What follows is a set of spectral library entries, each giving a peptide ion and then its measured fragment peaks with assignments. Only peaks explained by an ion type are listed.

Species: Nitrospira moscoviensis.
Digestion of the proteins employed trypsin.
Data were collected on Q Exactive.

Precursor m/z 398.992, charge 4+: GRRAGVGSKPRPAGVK
* 112.087 3 "immonium R-NH3"
* 129.103 100 "y1-H2O"
* 130.087 64 "y1-NH3"
* 141.102 4 "PA-CO internal"
* 147.113 32 "y1"
* 169.097 4 "PA internal"
* 185.619 4 "b3²⁺"
* 197.104 9 "b2-NH3"
* 214.130 9 "b2"
* 226.119 4 "PAG internal"
* 357.215 4 "y4-NH3"
* 362.728 3 "y7²⁺"
* 374.893 3 "b11³⁺"
* 435.258 7 "b9²⁺"
* 449.929 39 "b14³⁺"
* 479.276 3 "PRPAG internal"
* 481.263 7 "b5-NH3"
* 482.954 6 "b15³⁺"
* 498.804 3 "y10²⁺"
* 553.325 5 "b11-NH3²⁺"
* 665.880 9 "b14-NH3²⁺"
* 674.389 7 "b14²⁺"
* 724.444 4 "y7"
Reliability: near certain, 99%